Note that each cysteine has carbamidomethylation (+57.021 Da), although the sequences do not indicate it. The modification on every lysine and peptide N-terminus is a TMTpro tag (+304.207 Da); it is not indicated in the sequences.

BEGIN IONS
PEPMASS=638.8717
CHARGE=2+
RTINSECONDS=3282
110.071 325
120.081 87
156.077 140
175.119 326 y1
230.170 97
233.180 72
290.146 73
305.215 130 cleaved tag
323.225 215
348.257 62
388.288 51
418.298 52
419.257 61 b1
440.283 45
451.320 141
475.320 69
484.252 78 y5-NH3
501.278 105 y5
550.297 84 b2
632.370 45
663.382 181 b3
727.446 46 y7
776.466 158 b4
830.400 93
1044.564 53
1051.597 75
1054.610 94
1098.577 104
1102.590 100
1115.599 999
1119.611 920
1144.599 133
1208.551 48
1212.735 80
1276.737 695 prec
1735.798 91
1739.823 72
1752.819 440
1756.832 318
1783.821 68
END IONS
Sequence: NMLIPSAAR
Posterior probability: 0.75

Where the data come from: The origin of the sample is Rattus norvegicus. The sample: material: hippocampus; time: aged (70 weeks old at start); tmt mix: ethanol gavage and water gavage rats; fraction: 13. Proteolysis: trypsin. Tandem mass spectra were obtained on Q Exactive HF.